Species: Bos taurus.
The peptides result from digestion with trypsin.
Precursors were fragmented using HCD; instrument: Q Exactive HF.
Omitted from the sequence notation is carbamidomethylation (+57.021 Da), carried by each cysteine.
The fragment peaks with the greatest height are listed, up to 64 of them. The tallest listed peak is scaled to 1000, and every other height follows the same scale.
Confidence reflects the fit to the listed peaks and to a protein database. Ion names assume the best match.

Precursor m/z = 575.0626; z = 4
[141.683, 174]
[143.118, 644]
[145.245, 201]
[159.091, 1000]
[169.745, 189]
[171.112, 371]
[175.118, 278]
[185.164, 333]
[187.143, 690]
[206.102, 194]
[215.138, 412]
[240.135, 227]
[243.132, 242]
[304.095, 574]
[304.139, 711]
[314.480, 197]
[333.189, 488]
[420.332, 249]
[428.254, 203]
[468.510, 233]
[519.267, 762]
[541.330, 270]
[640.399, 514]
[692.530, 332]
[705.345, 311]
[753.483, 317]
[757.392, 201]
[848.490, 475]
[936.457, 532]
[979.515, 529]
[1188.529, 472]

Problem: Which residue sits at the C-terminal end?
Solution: Arginine, R.

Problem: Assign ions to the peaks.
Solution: 175.118: y1; 333.189: y3; 519.267: y4; 705.345: y5; 1188.529: y9; 428.254: b4; 541.330: b5; 640.399: b6; 753.483: b7; 159.091: Imm-W

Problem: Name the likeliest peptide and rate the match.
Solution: KGEILVIVEKPEEQWWSAR
Conf.: confident

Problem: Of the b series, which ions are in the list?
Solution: b4, b5, b6 and b7.